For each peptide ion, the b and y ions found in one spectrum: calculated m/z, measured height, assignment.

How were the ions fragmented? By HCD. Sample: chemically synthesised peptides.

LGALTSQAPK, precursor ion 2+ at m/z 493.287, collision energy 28
147.113	21	y1+
171.113	47	b2+
242.150	67	b3+
244.166	25	y2+
315.203	8	y3+
355.234	6	b4+
372.716	5	y7++
443.261	7	y4+
530.293	33	y5+
631.341	100	y6+
744.425	38	y7+
815.462	27	y8+
872.484	61	y9+

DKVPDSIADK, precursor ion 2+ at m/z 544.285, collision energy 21
147.113	3	y1+
244.129	30	b2+
262.140	1	y2+
333.177	1	y3+
343.198	49	b3+
373.190	1	y7++
422.724	1	y8++
440.250	1	b4+
486.772	12	y9++
533.293	5	y5+
555.277	2	b5+
648.320	1	y6+
745.373	100	y7+
755.393	1	b7+
826.430	1	b8+
844.441	30	y8+
941.457	2	b9+

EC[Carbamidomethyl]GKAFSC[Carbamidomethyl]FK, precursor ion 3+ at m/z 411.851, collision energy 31
147.113	59	y1+
294.181	46	y2+
344.660	4	y5++
444.226	7	y7++
454.212	42	y3+
472.737	27	y8++
541.244	100	y4+
552.752	20	y9++
688.312	39	y5+
759.349	68	y6+

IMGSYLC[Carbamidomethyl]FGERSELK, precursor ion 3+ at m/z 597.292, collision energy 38
147.113	42	y1+
245.132	19	b2+
260.197	36	y2+
302.153	6	b3+
389.185	1	b4+
389.239	2	y3+
476.271	6	y4+
483.256	4	y8++
552.249	2	b5+
563.271	23	y9++
619.814	17	y10++
632.373	18	y5+
701.345	9	y11++
744.861	8	y12++
761.415	7	y6+
773.372	22	y13++
818.437	50	y7+
838.892	7	y14++
965.505	62	y8+
1125.536	100	y9+
1158.496	1	b10+
1238.620	37	y10+
1401.683	6	y11+
1545.737	1	y13+

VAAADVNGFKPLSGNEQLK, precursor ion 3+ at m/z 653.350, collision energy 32
147.113	24	y1+
171.113	91	b2+
242.150	40	b3+
260.197	16	y2+
388.255	9	y3+
428.214	17	b5+
557.317	8	y10++
659.362	18	y12++
716.383	12	y13++
775.394	18	y7+
823.431	12	y15++
894.468	34	y17++
929.987	10	y18++
985.531	100	y9+
1113.626	12	y10+

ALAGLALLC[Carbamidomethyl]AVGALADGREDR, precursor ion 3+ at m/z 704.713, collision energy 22
185.128	45	b2+
256.166	7	b3+
288.148	18	y4++
313.187	15	b4+
426.271	27	b5+
497.308	20	b6+
610.392	15	b7+
695.331	39	y13++
751.873	42	y14++
808.415	81	y15++
843.933	100	y16++
900.475	22	y17++
928.986	53	y18++
964.505	52	y19++

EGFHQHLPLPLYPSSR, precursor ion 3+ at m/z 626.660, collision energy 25
223.622	3	y4++
305.153	2	y5++
368.662	2	b6++
410.222	86	y7++
425.204	26	b7++
446.236	33	y4+
473.730	19	b8++
515.290	19	y9++
530.272	56	b9++
571.832	4	y10++
578.799	8	b10++
609.299	26	y5+
635.341	16	b11++
716.872	5	b12++
722.383	10	y6+
736.316	11	b6+
819.436	100	y7+
849.400	43	b7+
932.520	5	y8+
1029.573	24	y9+
1059.537	21	b9+

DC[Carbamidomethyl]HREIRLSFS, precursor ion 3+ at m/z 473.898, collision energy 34
106.050	97	y1+
253.118	12	y2+
276.065	8	b2+
285.116	7	b4++
349.637	6	b5++
406.179	1	b6++
413.124	3	b3+
484.230	21	b7++
504.285	27	y8++
540.772	7	b8++
572.815	89	y9++
584.288	100	b9++
609.336	6	y5+
652.830	12	y10++
657.822	37	b10++
698.267	4	b5+
722.420	4	y6+
851.462	4	y7+

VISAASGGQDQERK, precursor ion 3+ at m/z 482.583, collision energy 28
147.113	1	y1+
213.160	10	b2+
280.661	1	y4++
300.192	1	b3+
303.214	2	y2+
371.229	1	b4+
402.204	1	y6++
430.715	1	y7++
432.257	1	y3+
442.266	1	b5+
459.225	3	y8++
502.741	10	y9++
538.260	16	y10++
560.315	3	y4+
573.779	9	y11++
617.295	100	y12++
673.837	8	y13++
675.342	2	y5+
803.401	1	y6+
860.422	2	y7+
917.444	4	y8+
1004.476	4	y9+
1075.513	2	y10+
1146.550	1	y11+

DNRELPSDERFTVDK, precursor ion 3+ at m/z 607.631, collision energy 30
147.113	32	y1+
258.114	1	b4++
262.140	26	y2+
361.208	2	y3+
363.182	3	b6++
383.216	7	y6++
386.178	4	b3+
447.738	100	y7++
505.251	2	y8++
515.221	6	b4+
597.293	10	y10++
606.784	6	b10++
609.324	2	y5+
628.305	12	b5+
653.836	3	y11++
680.318	3	b11++
718.357	2	y12++
730.842	15	b12++
780.376	36	b13++
812.390	10	b7+
837.890	69	b14++
927.417	44	b8+
1096.527	1	y9+

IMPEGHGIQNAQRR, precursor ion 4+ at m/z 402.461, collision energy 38
175.119	100	y1+
245.132	9	b2+
258.144	8	y6+++
322.683	6	y5++
360.532	18	y9+++
379.539	6	y10+++
386.712	12	y6++
418.210	3	b8++
443.254	12	y7++
454.904	5	y12+++
471.765	79	y8++
539.261	6	b10++
540.294	24	y9++
568.805	79	y10++
633.327	64	y11++
644.359	6	y5+
681.853	13	y12++
772.417	4	y6+
942.523	8	y8+
963.472	4	b9+

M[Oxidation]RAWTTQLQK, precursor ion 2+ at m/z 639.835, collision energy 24
147.113	68	y1+
275.171	63	y2+
304.144	12	b2+
375.181	5	b3+
382.181	3	b6++
388.255	41	y3+
446.211	41	b7++
502.753	45	b8++
516.314	12	y4+
561.260	21	b4+
566.782	19	b9++
617.362	12	y5+
662.308	27	b5+
718.409	14	y6+
763.356	24	b6+
891.414	75	b7+
904.489	7	y7+
975.526	13	y8+
1004.498	100	b8+
1132.557	70	b9+